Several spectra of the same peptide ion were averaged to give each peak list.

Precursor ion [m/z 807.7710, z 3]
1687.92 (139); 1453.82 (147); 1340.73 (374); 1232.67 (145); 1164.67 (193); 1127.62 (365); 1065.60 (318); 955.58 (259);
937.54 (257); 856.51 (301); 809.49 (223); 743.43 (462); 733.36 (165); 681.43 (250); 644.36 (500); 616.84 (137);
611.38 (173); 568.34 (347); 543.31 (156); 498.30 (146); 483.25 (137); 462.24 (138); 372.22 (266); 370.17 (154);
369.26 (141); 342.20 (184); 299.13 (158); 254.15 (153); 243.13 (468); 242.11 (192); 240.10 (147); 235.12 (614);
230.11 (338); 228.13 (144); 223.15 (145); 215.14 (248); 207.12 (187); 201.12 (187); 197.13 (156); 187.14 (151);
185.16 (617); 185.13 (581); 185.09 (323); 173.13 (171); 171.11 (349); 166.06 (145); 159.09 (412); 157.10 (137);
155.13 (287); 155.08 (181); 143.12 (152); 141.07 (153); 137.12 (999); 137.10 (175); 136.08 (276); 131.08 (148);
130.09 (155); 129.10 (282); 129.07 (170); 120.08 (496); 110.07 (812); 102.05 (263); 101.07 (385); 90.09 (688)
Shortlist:
- IGTTGAIQ(deam)PHINVGDVLVTTASVR(cit) | 0.40
- IGTTGAIQPHIN(deam)VGDVLVTTASVR(cit) | 0.20
Localization is not certain.
Fragment ions under the best match: 110.07 -> imm H, 143.12 -> a2, 171.11 -> b2, 254.15 -> b3-H2O, 483.25 -> b6-H2O, 1687.92 -> b17

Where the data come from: Species sampled: Escherichia coli. Ion dissociation was performed by HCD.